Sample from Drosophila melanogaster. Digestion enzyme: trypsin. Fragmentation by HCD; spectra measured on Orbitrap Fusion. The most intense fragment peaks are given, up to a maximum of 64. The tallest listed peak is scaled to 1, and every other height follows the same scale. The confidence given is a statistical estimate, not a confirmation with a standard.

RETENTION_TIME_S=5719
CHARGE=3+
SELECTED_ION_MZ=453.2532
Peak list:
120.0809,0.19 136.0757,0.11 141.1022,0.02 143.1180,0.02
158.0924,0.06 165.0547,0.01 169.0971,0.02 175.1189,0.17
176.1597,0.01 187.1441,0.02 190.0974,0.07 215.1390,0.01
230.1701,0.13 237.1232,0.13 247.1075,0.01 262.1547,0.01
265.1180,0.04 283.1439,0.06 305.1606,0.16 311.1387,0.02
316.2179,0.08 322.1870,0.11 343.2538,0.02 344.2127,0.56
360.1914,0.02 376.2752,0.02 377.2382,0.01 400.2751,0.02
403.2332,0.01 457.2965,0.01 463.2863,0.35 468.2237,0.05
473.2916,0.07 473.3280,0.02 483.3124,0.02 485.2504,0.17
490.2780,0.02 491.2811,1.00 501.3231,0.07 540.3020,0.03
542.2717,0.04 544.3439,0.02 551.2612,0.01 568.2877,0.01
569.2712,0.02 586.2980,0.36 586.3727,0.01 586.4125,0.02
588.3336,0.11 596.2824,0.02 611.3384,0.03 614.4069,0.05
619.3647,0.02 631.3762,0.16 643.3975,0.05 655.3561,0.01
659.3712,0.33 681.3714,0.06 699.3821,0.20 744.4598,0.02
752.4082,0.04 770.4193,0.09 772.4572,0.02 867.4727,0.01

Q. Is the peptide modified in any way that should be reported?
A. Yes. Modification(s): a TMT 6/10/11-plex tag on the N-terminus.

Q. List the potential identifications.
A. [TMT6plex]-NFPALTYFR (confident)

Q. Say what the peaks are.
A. 491.2811 is b2; 344.2127 is b1; 586.2980 is y4; 463.2863 is a2; 659.3712 is b4; 699.3821 is y5; 120.0809 is Imm-F; 485.2504 is y3; 175.1189 is y1; 305.1606 is y2-NH3; 631.3762 is a4; 237.1232 is int TY-CO; 230.1701 is intact tag; 136.0757 is Imm-Y; 322.1870 is y2; 588.3336 is b3; 770.4193 is y6; 316.2179 is a1; 283.1439 is int YF-CO; 158.0924 is y1-NH3; 681.3714 is y5-H2O; 468.2237 is y3-NH3; 265.1180 is int TY; 752.4082 is y6-H2O; 311.1387 is int YF; 169.0971 is int PA; 744.4598 is a5; 772.4572 is b5; 569.2712 is y4-NH3; 141.1022 is int PA-CO; 187.1441 is int LT-CO; 568.2877 is y4-H2O; 215.1390 is int LT; 247.1075 is int TY-H2O; 867.4727 is y7